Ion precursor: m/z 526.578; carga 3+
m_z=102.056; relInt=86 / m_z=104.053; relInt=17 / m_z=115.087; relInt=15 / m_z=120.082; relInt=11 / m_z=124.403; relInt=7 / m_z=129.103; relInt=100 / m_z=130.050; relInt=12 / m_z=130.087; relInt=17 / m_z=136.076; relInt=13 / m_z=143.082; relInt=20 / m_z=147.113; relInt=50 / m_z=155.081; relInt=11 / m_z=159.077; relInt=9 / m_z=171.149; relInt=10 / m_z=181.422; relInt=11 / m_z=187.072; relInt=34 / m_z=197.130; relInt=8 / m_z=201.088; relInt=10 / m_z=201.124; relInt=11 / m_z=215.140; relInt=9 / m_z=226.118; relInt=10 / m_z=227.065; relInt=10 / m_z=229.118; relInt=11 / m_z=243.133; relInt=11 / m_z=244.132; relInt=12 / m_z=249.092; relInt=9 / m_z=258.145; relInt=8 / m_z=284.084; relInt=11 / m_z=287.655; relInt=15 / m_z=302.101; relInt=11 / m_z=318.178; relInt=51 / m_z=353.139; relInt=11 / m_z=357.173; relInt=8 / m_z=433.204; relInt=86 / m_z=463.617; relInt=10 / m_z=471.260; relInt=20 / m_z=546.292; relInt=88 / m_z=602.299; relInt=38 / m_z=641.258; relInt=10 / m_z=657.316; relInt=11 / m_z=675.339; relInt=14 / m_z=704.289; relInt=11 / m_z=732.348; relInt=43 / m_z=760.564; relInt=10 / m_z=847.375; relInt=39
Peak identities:
147.11: y1
318.18: y3
433.20: y4
546.29: y5
675.34: y6
732.35: y7
847.38: y8
143.08: b2
471.26: b5
602.30: b6
129.10: y1-H2O
130.09: y1-NH3
244.13: y2-NH3
657.32: y6-H2O
357.17: b7-H2O++
115.09: a2
159.08: GE-CO internal
187.07: GE internal
201.09: EA internal
201.12: ID-CO internal
215.14: EI-CO internal
229.12: ID internal
243.13: EI internal
258.15: KE internal
302.10: EDG internal
102.06: imm(E)
104.05: imm(M)
Leading candidate: AAKEAMEDGEIDGNK (confidence 99%)
Elemental formula: C63H104N18O27S
Calculated monoisotopic mass: 1576.7039 Da
Matched intensity: 81%
Bonds covered: 10 of 14
From protein: Nucleolin (NCL, P19338)
Location: 625-639
Precursor neutral mass: 1576.712 Da

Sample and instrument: The sample comes from Homo sapiens. Sample details: material: colorectal tissue, microdissected cells (FFPE); clinical group: normal mucosa. Digested with trypsin. Acquired with HCD fragmentation.